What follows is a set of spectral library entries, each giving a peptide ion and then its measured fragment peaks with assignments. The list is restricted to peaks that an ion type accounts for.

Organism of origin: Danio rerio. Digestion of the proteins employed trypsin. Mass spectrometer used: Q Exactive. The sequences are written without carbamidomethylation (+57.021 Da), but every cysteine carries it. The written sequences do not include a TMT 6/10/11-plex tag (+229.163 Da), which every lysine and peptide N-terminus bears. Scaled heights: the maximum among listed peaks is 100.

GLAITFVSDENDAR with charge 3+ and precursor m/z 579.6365
120.081 100 imm. F
175.119 23 y1
230.171 24 tag ion
246.157 75 y2
400.277 20 b2
471.314 65 b3
584.397 53 b4
604.267 18 y5
667.435 49 b5-H2O
685.454 16 b5
806.333 22 y7
How sure: almost certain